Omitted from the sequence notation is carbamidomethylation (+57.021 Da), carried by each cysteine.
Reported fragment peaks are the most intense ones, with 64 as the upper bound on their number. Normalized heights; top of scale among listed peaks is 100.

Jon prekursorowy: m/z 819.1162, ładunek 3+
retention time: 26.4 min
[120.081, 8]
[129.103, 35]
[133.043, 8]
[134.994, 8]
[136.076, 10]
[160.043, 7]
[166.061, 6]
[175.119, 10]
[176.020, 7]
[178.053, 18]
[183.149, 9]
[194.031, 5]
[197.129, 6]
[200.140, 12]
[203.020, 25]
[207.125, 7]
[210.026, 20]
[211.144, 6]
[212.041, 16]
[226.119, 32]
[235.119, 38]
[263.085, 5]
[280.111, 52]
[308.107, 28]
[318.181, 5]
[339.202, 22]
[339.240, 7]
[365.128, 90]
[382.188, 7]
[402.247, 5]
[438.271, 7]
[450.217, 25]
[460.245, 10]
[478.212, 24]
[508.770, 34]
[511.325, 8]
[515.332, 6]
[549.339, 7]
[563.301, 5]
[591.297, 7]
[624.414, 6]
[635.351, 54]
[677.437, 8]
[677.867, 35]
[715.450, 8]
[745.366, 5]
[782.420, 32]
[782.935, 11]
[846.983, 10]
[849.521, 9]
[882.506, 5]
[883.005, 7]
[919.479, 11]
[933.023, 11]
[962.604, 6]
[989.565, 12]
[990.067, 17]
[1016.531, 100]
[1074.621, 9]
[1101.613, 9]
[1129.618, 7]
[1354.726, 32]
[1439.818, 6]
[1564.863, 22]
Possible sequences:
  CFGILTAKPIPQIPHFPVYTR (confidence 99%)
Mods: only the fixed ones; Chemical formula: C117H179N29O27S; Mass error: +0.9 ppm; Bond coverage: 14 of 20; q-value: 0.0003; Protein: Endoribonuclease Dicer (Dicer1, Q8R418); Position in protein: 801-821; Species: Mus musculus; Neutral mass: 2454.327 Da; Stretches of unproven order: C1-F2, P9-I10, P11-Q12, P17-T20
Peak identities:
immonium F	120.08
a1	133.04
immonium Y	136.08
y1	175.12
internal PI-28	183.15
internal PV	197.13
internal AK	200.14
internal PH-28	207.13
internal PI	211.14
internal PQ	226.12
internal PH	235.12
a2	280.11
b2	308.11
y5(2+)	318.18
internal IPQ	339.20
internal KPI	339.24
b3	365.13
internal PHF	382.19
a4	450.22
y7(2+)	460.25
b4	478.21
y8(2+)	508.77
internal PIPQI	549.34
a5	563.30
b5	591.30
y5	635.35
y11(2+)	677.87
b7-18	745.37
y6	782.42
y13(2+)	782.94
y14(2+)	846.98
y15(2+)	882.51
y15(2+) M+1	883.01
y7	919.48
y16(2+)	933.02
y17(2+)	989.57
y17(2+) M+1	990.07
y8	1016.53
y19(2+)	1074.62
b10	1101.61
y9	1129.62
y11	1354.73
b13	1439.82
y13	1564.86

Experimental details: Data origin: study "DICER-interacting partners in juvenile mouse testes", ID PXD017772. Organism: Mus musculus. The study asks which proteins interact with the endonuclease DICER in male germ cells, as part of work on DICER's role in processing pericentric major satellite repeat transcripts during spermatogenesis. DICER was immunoprecipitated from juvenile mouse testis lysate in two replicates and compared with a rabbit IgG control immunoprecipitation. Sample conditions: material: testis lysate; time: 17-18 days postpartum; treatment: anti-DICER immunoprecipitation; extract: immunoprecipitate, on-bead trypsin digest. Cleavage enzyme: trypsin. Recorded with HCD fragmentation (instrument: Q Exactive HF-X).